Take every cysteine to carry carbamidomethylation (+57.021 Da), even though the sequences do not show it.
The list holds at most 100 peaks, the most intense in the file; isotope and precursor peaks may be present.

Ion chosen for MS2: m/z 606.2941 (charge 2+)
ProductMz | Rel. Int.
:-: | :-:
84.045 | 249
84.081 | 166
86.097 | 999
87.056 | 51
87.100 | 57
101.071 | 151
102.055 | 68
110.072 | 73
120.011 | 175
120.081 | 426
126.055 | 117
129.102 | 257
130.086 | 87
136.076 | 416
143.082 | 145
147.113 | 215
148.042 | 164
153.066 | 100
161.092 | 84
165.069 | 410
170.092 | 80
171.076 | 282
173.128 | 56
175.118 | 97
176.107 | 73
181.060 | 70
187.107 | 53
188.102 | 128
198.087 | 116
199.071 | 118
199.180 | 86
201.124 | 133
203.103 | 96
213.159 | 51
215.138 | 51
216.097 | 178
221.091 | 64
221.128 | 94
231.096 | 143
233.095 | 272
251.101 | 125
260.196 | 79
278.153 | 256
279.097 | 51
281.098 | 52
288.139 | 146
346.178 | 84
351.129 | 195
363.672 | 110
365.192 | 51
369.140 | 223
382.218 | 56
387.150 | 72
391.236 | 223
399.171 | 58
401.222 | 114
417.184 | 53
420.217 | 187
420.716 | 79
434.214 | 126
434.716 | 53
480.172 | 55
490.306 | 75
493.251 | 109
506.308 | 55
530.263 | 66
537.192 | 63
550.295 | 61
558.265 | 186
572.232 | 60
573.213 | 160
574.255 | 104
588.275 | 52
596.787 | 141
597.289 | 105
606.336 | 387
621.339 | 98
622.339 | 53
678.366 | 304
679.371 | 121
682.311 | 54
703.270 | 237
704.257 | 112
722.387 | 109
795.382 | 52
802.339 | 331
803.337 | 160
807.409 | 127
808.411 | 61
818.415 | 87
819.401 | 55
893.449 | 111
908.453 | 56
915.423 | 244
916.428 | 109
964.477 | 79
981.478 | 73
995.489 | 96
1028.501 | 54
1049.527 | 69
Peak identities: 175.118 y1+ +R, 346.178 y3+ +GN, 558.265 y5+ +PD, 818.415 y7+ +FL, 981.478 y8+ +Y, 231.096 b2+ +TE, 203.103 a2+, 84.045 Imm-E-H2O, 86.097 Imm-L/I, 87.056 Imm-N, 102.055 Imm-E, 120.081 Imm-F, 136.076 Imm-Y, 87.100 Imm-L/I 13C
Peptide: TEYFLPDGNR
Reliability: 0.90
Mods: none
Theoretical neutral mass: 1210.5619 Da
Explained intensity: 22%
Bonds covered: 5 of 9
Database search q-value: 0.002
Protein match: TonB-dependent receptor domain protein (PBR_0805, D8E0I0)
Location: 348-357
Residues the ladder does not order: T1-E2, F4-L5, P6-D7, G8-N9

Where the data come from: Origin (species): Segatella baroniae B14. Sample details: strain: B14; material: cells; medium: M2-B. Digestion protease: trypsin. Fragmentation: HCD; instrument: Q Exactive HF.